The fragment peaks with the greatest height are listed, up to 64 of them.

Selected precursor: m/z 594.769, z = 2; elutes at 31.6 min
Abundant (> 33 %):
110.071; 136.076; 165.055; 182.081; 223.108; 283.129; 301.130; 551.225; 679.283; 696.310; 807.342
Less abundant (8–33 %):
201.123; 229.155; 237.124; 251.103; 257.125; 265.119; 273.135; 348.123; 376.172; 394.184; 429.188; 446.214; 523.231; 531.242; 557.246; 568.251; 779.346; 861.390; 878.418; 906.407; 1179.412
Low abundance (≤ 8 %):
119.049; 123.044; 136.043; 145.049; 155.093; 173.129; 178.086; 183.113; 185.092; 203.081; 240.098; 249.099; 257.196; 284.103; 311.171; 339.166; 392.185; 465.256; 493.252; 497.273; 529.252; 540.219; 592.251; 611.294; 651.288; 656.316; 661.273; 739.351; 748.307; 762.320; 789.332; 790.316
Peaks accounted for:
H immonium	110.07
Y immonium	136.08
internal VT-CO	173.13
y1	182.08
internal VT-H2O	183.11
internal VT	201.12
a2	223.11
b2	251.10
internal QQ	257.13
y2-H2O	265.12
internal YH-CO	273.14
y2	283.13
internal YH	301.13
internal HQQ	394.18
internal YHQ	429.19
internal HQQV	493.25
a4	523.23
b4	551.23
internal YHQQ	557.25
internal YYHQ	592.25
a5	651.29
b5-H2O	661.27
b5	679.28
a6	779.35
b6-H2O	789.33
b6-NH3	790.32
b6	807.34
a7	878.42
b7	906.41
Top hit: SYYHQQVTY (prob. 0.99)
Calculated mass: 1187.5247 Da
Explained intensity: 69%
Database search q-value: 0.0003
Protein match: Forkhead box protein F1 (FOXF1, Q12946)
Protein positions: 363-371
Taxon: Homo sapiens
Neutral mass: 1187.523 Da
Residues the ladder does not order: S1-Y2, Y3-H4

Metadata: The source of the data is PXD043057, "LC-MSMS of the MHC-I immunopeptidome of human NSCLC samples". The biological source of the sample is Homo sapiens. Note that the peptides were measured with no protease digestion. Note that the instrument was orbitrap.